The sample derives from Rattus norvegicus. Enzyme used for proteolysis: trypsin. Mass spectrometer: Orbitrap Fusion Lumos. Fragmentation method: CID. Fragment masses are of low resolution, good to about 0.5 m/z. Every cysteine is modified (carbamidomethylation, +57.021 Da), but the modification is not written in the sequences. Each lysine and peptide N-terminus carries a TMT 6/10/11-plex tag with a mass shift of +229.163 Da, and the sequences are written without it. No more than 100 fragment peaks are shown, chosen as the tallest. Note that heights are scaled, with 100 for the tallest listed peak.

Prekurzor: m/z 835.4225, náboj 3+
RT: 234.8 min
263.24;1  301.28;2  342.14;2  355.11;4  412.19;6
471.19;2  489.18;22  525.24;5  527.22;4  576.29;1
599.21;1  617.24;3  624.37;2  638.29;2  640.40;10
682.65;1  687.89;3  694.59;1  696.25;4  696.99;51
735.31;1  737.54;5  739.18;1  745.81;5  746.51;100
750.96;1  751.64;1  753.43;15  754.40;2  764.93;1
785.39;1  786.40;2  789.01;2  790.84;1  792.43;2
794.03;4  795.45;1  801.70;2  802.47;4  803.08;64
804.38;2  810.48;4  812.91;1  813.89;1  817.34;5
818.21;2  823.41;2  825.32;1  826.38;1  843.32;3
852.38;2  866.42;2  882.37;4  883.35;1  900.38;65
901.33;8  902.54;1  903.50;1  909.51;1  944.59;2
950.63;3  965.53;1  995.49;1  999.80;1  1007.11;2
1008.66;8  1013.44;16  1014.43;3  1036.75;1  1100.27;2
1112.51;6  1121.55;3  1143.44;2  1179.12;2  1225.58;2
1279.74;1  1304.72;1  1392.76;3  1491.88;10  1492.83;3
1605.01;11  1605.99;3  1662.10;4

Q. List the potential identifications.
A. APELLGPEDQLVLGPEQPEDE, almost certain, 99%

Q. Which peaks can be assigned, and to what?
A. 489.18 [y4], 527.22 [b3], 617.24 [y5], 640.40 [b4], 687.89 [b11-H2O^2], 696.99 [b11^2], 737.54 [b12-H2O^2], 746.51 [b12^2], 753.43 [b5], 754.40 [b5 13C], 794.03 [b13-H2O^2], 803.08 [b13^2], 810.48 [b6], 843.32 [y7], 882.37 [y8-H2O], 883.35 [y8-H2O 13C], 900.38 [y8], 901.33 [y8 13C], 1008.66 [b17^2], 1013.44 [y9], 1014.43 [y9 13C], 1112.51 [y10], 1121.55 [b19^2], 1179.12 [b20^2], 1225.58 [y11], 1392.76 [b11], 1491.88 [b12], 1492.83 [b12 13C], 1605.01 [b13], 1605.99 [b13 13C], 1662.10 [b14]

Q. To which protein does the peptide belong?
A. Caveolae-associated protein 3 (Cavin3, Q9Z1H9), residues 141 to 161.